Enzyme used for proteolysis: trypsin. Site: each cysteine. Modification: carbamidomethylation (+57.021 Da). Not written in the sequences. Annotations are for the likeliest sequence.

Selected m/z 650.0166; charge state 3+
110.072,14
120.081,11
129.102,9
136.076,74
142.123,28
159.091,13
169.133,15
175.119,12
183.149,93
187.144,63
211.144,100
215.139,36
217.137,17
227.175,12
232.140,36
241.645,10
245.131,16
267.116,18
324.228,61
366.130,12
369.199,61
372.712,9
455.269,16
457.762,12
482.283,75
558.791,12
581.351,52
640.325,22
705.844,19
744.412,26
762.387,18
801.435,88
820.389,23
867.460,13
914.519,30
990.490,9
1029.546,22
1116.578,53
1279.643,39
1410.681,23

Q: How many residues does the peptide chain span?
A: 17 residues long.

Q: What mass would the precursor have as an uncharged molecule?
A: Subtract 1.00728 from the m/z and multiply the result by 3: 1947.028 Da.

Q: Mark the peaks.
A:
175.119 → y1 +R
232.140 → y2 +G
369.199 → y3 +H
482.283 → y4 +I
241.645 → y4 2+
581.351 → y5 +V
744.412 → y6 +Y
372.712 → y6 2+
801.435 → y7 +G
914.519 → y8 +L
457.762 → y8 2+
1029.546 → y9 +D
1116.578 → y10 +S
558.791 → y10 2+
1279.643 → y11 +Y
640.325 → y11 2+
1410.681 → y12 +M
705.844 → y12 2+
762.387 → y13 2+ +L
867.460 → y15 2+ +PL
215.139 → b2 +IT
187.144 → a2
183.149 → int PL-CO
211.144 → int PL
217.137 → int LM-CO
227.175 → int LL
245.131 → int LM
324.228 → int PLL
366.130 → int YSD
455.269 → int PLLM
110.072 → H immonium
136.076 → Y immonium

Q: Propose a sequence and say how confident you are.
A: ITPLLMYSDLGYVIHGR [almost certain]

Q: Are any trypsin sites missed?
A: Zero.

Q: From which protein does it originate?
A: Ectonucleotide pyrophosphatase/phosphodiesterase family member 7 (Enpp7, Q3TIW9), residues 324 to 340.

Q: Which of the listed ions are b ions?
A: b2.